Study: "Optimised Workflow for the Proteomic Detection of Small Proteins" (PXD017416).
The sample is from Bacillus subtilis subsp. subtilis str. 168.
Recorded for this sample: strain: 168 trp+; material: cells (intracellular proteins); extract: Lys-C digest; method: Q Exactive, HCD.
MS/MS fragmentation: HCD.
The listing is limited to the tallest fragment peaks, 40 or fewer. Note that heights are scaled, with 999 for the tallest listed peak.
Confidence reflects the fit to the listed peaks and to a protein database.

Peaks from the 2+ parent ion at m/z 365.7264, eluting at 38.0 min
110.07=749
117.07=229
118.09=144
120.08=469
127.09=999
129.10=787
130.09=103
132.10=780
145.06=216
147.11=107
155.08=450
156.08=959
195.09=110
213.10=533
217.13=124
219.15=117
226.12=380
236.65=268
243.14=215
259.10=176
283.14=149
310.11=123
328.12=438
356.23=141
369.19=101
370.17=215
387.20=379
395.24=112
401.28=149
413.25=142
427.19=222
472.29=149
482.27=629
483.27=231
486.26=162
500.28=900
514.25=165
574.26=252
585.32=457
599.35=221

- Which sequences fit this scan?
  SGNKLVL 95%

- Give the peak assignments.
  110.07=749 ?
117.07=229 a2
118.09=144 ?
120.08=469 ?
127.09=999 ?
129.10=787 ?
130.09=103 ?
132.10=780 y1
145.06=216 b2
147.11=107 ?
155.08=450 ?
156.08=959 ?
195.09=110 ?
213.10=533 ?
217.13=124 ?
219.15=117 ?
226.12=380 ?
236.65=268 ?
243.14=215 ?
259.10=176 b3
283.14=149 ?
310.11=123 ?
328.12=438 ?
356.23=141 int. NKL
369.19=101 b4-H2O
370.17=215 b4-NH3
387.20=379 b4
395.24=112 ?
401.28=149 ?
413.25=142 int. GNKL
427.19=222 ?
472.29=149 a5
482.27=629 b5-H2O
483.27=231 ?
486.26=162 ?
500.28=900 b5
514.25=165 ?
574.26=252 ?
585.32=457 ?
599.35=221 b6